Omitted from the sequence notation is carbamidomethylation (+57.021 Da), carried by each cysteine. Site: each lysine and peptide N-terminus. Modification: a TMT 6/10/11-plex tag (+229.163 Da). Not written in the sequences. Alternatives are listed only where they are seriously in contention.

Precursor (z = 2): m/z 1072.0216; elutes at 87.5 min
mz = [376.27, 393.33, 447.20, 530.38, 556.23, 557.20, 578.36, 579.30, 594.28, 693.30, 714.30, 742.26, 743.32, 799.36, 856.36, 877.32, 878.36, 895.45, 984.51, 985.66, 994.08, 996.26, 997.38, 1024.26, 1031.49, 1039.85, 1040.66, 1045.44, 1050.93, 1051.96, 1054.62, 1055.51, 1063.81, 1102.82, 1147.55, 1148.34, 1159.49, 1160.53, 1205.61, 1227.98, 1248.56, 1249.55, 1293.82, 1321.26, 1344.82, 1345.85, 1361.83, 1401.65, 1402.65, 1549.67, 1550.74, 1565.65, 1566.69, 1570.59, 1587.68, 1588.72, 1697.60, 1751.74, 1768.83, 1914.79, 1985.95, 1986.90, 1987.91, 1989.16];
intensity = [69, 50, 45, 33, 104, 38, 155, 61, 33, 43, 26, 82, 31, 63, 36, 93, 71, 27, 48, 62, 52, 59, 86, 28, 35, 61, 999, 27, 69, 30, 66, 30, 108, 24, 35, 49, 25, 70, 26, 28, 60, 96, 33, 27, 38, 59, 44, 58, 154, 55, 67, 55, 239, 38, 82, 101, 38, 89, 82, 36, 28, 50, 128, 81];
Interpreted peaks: 376.27 (y1) | 447.20 (y2) | 594.28 (y3) | 895.45 (y5) | 1159.49 (y7) | 1401.65 (y10) | 1587.68 (y11) | 556.23 (b2) | 742.26 (b3) | 799.36 (b4) | 856.36 (b5) | 984.51 (b6) | 1147.55 (b7) | 1248.56 (b8) | 1549.67 (b10) | 877.32 (y5-H2O) | 1570.59 (y11-NH3) | 714.30 (a3) | 1063.81 (precursor-NH3^2+) | 557.20 (b2 13C) | 743.32 (b3 13C)
Rank 1: YYWGGQYTWDM[Oxidation]AK (75%) or YYWGGQYTW[Oxidation]DMAK (20%)
The fragments leave the site open.
From protein: Fibrinogen beta chain (FGB, P02675) | Taxon: Homo sapiens

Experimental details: Sample from Homo sapiens. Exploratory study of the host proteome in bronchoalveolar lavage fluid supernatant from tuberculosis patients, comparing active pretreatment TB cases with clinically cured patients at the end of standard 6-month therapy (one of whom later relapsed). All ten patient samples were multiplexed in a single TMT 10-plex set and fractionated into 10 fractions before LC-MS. The sample: material: bronchoalveolar lavage fluid supernatant; mixed groups: active TB pretreatment and end of treatment in one TMT set; extract: albumin and IgG depleted, C18 StageTip fractionated peptides; fraction: fraction 8. Cleaved with trypsin. The instrument was Orbitrap Fusion Lumos, and the fragmentation method was CID. Fragments were measured at unit resolution, so match them within 0.5 m/z.